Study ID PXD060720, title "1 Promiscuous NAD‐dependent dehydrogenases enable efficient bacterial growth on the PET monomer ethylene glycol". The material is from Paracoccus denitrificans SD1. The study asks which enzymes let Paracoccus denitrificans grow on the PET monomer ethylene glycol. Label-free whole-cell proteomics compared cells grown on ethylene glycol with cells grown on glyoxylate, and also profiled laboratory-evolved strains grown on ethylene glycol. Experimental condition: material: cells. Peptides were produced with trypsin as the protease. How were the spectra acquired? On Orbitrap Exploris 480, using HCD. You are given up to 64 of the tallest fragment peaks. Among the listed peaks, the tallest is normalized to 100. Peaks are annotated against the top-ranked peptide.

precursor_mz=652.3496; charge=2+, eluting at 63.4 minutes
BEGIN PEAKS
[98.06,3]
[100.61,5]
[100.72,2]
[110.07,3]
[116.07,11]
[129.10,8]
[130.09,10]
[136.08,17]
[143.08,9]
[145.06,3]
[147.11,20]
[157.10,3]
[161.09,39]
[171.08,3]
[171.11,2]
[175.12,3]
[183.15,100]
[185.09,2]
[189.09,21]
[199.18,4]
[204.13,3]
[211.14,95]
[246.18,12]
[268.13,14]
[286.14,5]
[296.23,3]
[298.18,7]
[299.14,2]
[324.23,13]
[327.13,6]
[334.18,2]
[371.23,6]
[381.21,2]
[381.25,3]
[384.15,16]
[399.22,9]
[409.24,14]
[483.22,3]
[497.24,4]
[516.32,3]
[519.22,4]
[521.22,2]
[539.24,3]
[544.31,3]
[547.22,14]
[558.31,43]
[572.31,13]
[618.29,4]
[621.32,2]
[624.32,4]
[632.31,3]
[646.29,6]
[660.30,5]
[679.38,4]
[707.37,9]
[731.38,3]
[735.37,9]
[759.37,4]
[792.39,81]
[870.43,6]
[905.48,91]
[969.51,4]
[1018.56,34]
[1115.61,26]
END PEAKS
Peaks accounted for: y1-18 = 129.10, y1-17 = 130.09, imm(Y) = 136.08, y1 = 147.11, int(SP-28) = 157.10, a2 = 161.09, b2-18 = 171.08, int(IG) = 171.11, int(PL-28) = 183.15, int(SP) = 185.09, b2 = 189.09, int(PL) = 211.14, y2 = 246.18, b3-18 = 268.13, b3 = 286.14, int(SPL) = 298.18, int(YY-28) = 299.14, int(PLI) = 324.23, int(YY) = 327.13, int(IGY) = 334.18, a4 = 371.23, b4-18 = 381.21, int(PLIG) = 381.25, int(GYY) = 384.15, b4 = 399.22, y3 = 409.24, int(IGYY) = 497.24, int(PLIGY) = 544.31, int(GYYY) = 547.22, y9(2+) = 558.31, y4 = 572.31, int(PLIGYY) = 707.37, y5 = 735.37, y6 = 792.39, y7 = 905.48, y8 = 1018.56, y9 = 1115.61
Putative peptide: TSPLIGYYYVK 99%
Modifications: none; Formula: C64H94N12O17; Monoisotopic mass: 1302.6860 Da; Matched intensity: 87%; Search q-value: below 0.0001; Protein match: Adenylate kinase (adk, A1B049)